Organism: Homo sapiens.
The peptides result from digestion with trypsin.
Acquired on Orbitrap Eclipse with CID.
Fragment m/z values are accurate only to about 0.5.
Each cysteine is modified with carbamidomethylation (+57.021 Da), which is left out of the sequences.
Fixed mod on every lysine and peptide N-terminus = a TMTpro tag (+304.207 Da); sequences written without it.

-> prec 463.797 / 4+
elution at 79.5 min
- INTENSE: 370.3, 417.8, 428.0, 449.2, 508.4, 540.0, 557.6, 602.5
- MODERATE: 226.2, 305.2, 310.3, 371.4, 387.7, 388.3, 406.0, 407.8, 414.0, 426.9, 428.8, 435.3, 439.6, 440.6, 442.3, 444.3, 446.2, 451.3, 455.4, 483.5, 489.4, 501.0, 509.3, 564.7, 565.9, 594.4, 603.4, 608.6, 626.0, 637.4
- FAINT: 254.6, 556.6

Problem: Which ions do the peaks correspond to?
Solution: [(226.2, "y1++"), (370.3, "b4++"), (387.7, "y4++"), (417.8, "y8+++ or b5-H2O++"), (426.9, "b5++"), (435.3, "y5-H2O++"), (444.3, "y5++"), (449.2, "b9+++"), (451.3, "y1"), (483.5, "b6++"), (489.4, "b2"), (501.0, "y6++"), (508.4, "y2"), (509.3, "y2 isotope"), (540.0, "b7++"), (557.6, "y7++"), (602.5, "b3"), (603.4, "b3 isotope"), (608.6, "b8++"), (626.0, "y8++"), (637.4, "y3")]

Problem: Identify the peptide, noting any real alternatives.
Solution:
- ALLHLLLHEGK: very strong

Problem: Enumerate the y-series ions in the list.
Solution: y1, y2, y3, y4, y5, y6, y7 and y8.